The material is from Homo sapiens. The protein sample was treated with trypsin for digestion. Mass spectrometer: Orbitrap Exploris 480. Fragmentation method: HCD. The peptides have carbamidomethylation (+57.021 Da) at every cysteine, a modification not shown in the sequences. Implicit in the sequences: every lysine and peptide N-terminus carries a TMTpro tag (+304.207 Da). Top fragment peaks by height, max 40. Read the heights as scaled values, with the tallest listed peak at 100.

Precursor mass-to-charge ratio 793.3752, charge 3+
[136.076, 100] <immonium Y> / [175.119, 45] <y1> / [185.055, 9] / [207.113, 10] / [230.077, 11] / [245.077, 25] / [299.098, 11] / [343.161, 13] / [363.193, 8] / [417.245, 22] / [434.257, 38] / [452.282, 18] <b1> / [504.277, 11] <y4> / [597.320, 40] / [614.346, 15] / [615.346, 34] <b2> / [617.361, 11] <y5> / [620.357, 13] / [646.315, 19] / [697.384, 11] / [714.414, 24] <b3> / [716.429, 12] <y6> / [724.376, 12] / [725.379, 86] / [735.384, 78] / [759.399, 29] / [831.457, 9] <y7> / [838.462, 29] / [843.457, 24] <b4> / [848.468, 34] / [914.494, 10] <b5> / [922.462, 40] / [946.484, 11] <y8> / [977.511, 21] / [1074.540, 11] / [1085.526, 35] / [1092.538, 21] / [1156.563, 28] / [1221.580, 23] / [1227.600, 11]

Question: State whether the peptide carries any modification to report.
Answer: No modification to report.

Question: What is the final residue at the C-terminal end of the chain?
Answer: R, that is, arginine.

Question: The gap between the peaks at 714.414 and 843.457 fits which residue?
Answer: The separation is 129.043, consistent with glutamate (E) at residue mass 129.043.

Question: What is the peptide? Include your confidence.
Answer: FYVEACDDGADDVLTIDR
Conf.: 0.99

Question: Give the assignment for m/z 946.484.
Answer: Peak at m/z 946.484, assigned y8: the last 8 residues (DDVLTIDR), charge 1+.

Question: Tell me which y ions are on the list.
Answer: y1, y4, y5, y6, y7 and y8.

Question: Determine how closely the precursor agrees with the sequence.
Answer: The calculated value is m/z 793.3762, and the resulting error is -1.3 ppm.